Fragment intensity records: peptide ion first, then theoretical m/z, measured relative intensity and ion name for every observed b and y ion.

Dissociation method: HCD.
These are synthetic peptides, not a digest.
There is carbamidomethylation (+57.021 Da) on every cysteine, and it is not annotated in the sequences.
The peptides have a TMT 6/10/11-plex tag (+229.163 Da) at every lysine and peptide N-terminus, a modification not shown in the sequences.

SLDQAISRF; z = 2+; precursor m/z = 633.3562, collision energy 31
166.086 = 4 = y1
317.202 = 15 = b1
322.187 = 3 = y2
409.219 = 4 = y3
430.286 = 6 = b2
522.303 = 5 = y4
545.313 = 100 = b3
550.817 = 41 = b8²⁺
593.341 = 5 = y5
673.372 = 23 = b4
721.399 = 99 = y6
744.409 = 64 = b5
836.426 = 14 = y7
857.493 = 32 = b6
944.525 = 9 = b7
949.510 = 13 = y8

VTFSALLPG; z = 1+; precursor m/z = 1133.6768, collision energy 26
329.239 = 2 = b1
430.286 = 2 = b2
577.355 = 3 = b3
664.387 = 4 = b4
735.424 = 14 = b5
848.508 = 48 = b6
961.592 = 100 = b7

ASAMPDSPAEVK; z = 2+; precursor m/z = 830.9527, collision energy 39
301.207 = 38 = b1
376.276 = 59 = y1
388.239 = 57 = b2
459.276 = 100 = b3
475.344 = 33 = y2
590.317 = 51 = b4
604.387 = 12 = y3
675.424 = 4 = y4
687.370 = 1 = b5
772.477 = 19 = y5
802.397 = 24 = b6
859.509 = 22 = y6
889.429 = 7 = b7
974.536 = 2 = y7
1057.519 = 2 = b9
1071.588 = 19 = y8
1186.561 = 4 = b10
1202.629 = 2 = y9
1285.630 = 1 = b11
1360.698 = 1 = y11

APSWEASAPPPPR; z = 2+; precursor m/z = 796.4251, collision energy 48
175.119 = 41 = y1
272.172 = 20 = y2
301.207 = 100 = b1
369.224 = 42 = y3
398.260 = 8 = b2
466.277 = 55 = y4
485.292 = 48 = b3
563.330 = 63 = y5
634.367 = 8 = y6
671.371 = 55 = b4
721.399 = 10 = y7
792.436 = 17 = y8
800.414 = 35 = b5
871.451 = 15 = b6
921.479 = 4 = y9
958.483 = 15 = b7
1029.520 = 6 = b8
1291.643 = 6 = y12